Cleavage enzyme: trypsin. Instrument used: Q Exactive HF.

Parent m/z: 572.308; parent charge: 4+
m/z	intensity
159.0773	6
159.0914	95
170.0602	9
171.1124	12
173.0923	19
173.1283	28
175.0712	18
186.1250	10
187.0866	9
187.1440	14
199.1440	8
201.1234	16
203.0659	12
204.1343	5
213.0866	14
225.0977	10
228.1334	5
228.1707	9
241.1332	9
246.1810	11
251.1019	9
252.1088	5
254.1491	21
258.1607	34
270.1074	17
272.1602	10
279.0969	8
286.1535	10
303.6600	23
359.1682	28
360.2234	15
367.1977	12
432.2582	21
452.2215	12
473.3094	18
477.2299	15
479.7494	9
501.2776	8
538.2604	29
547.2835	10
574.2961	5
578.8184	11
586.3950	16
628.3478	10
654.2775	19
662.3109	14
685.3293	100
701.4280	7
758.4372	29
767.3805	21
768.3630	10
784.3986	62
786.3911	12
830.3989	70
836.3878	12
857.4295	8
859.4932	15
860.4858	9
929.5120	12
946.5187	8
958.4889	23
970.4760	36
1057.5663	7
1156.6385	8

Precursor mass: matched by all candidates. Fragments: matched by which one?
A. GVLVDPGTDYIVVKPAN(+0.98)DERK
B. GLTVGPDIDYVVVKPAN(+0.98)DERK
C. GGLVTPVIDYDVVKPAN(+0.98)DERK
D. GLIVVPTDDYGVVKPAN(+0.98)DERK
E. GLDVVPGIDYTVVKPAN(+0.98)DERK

B
b and y ions matched: 9 for A, 12 for B, 10 for C, 10 for D and 10 for E.

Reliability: 98%
Marked peaks:
y7+ 830.40
y8+ 958.49
b3-H2O+ 254.15
y3+ 432.26
y5+ 662.31
b2+ 171.11
y10++ 578.82
b3+ 272.16
y11++ 628.35
y4+ 547.28
y8++ 479.75
y10+ 1156.64
y9+ 1057.57